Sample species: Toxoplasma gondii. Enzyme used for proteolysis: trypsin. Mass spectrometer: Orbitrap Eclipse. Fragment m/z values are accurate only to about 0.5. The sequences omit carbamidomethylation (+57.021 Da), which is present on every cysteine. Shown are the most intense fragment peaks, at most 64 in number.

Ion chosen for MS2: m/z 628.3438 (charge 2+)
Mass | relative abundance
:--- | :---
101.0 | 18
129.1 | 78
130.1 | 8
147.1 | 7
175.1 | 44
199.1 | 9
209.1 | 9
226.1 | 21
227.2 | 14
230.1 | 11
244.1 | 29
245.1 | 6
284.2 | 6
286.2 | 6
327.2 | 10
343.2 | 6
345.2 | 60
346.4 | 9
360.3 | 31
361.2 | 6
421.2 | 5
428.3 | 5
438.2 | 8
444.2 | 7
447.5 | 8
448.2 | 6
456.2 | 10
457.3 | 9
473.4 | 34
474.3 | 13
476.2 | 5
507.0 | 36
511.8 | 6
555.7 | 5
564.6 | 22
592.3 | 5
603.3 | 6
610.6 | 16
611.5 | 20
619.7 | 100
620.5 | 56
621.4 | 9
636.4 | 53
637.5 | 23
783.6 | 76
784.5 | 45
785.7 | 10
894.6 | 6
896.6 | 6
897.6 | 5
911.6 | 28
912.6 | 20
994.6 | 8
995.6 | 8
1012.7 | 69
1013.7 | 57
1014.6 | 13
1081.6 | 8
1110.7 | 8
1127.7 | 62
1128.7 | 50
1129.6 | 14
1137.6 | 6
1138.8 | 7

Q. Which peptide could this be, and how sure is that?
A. KDTQFYLGKR (confidence 0.99)

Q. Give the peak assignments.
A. y(1)+ (175.1), y(3)+ (360.3), y(5)+ (636.4), y(6)+ (783.6), y(7)+ (911.6), y(8)+ (1012.7), y(8)++ (507.0), y(9)+ (1127.7), y(9)++ (564.6), b(2)+ (244.1), b(3)+ (345.2), b(7)+ (896.6), b(9)+ (1081.6), y(2)-NH3+ (286.2), y(3)-NH3+ (343.2), y(7)-NH3+ (894.6), y(8)-H2O+ (994.6), y(8)-NH3+ (995.6), y(9)-NH3+ (1110.7), b(2)-H2O+ (226.1), b(3)-H2O+ (327.2), b(4)-NH3+ (456.2), b(5)-NH3+ (603.3), a(1)+ (101.0), a(5)+ (592.3), y(4)+ or b(4)+ (473.4), prec-H2O++ (619.7), y(3)+ M+1 (361.2), y(5)+ M+1 (637.5), y(6)+ M+1 (784.5), y(7)+ M+1 (912.6), y(9)+ M+1 (1128.7)